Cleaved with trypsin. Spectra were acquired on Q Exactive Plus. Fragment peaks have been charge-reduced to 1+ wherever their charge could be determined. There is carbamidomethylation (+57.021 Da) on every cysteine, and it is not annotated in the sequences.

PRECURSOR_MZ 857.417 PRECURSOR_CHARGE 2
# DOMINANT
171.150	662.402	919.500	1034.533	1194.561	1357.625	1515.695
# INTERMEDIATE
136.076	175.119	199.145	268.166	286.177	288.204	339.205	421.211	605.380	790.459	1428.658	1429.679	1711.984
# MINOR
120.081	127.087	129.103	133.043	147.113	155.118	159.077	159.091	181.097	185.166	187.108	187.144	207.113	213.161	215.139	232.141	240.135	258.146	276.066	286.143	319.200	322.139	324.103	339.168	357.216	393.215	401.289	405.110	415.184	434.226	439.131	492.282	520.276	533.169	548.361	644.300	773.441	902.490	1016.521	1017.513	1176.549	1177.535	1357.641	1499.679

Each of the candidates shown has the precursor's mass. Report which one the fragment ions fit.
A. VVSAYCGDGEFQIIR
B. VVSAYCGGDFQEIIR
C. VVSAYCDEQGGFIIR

Answer: C (VVSAYCDEQGGFIIR). b and y ions matched in the spectrum: 12 for A, 12 for B and 17 for C.

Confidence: 99%
Labelled peaks: Imm-F (120.081), Imm-C(cam) (133.043), Imm-Y (136.076), internal SA (159.077), a2 (171.150), y1 (175.119), internal VS (187.108), b2 (199.145), internal VSA-H2O (240.135), internal VSA (258.146), b3-H2O (268.166), internal CD (276.066), b3 (286.177), y2 (288.204), internal SAY (322.139), internal YC (324.103), b4-H2O (339.205), b4 (357.216), y3 (401.289), internal CDE (405.110), internal VSAY (421.211), internal YCD (439.131), a5 (492.282), b5 (520.276), internal CDEQ (533.169), y4 (548.361), y5 (605.380), y6 (662.402), y7 (790.459), y8 (919.500), y9-H2O (1016.521), y9-NH3 (1017.513), y9 (1034.533), y10-H2O (1176.549), y10-NH3 (1177.535), y10 (1194.561), y11 (1357.625), y12 (1428.658), y13 (1515.695)